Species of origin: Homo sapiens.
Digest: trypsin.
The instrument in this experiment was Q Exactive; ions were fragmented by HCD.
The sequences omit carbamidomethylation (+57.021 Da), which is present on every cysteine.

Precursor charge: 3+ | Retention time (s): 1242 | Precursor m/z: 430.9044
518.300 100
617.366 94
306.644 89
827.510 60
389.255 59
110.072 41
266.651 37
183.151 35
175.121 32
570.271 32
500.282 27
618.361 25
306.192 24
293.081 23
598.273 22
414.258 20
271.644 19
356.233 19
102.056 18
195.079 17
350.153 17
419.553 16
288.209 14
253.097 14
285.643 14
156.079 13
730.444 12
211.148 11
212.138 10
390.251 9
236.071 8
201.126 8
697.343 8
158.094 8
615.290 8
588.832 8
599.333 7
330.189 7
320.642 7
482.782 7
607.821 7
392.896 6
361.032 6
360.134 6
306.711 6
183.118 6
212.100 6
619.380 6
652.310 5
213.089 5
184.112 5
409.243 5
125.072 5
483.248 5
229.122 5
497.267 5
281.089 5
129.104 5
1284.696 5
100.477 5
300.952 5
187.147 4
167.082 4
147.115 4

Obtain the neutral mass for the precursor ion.
Result 1289.691 Da; calc: (m/z − 1.00728) × 3.

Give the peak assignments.
y4 = 518.300, y5 = 617.366, y7 = 827.510, y3 = 389.255, immonium H = 110.072, int. PI-CO = 183.151, y1 = 175.121, y4-H2O = 500.282, y7++ = 414.258, immonium E = 102.056, b2-NH3 = 195.079, y2 = 288.209, int. DH = 253.097, y6 = 730.444, int. PI = 211.148, int. VE-CO = 201.126, y1-NH3 = 158.094, y10++ = 588.832, y8++ = 482.782, b2 = 212.100, int. PD = 213.089, a2 = 184.112, int. VE = 229.122

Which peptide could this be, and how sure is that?
NPDHPIVETLR
Posterior probability: 99%

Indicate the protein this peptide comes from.
Heat shock protein HSP 90-beta (HSP90AB1, P08238), residues 629 to 639.

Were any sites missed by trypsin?
No missed cleavages.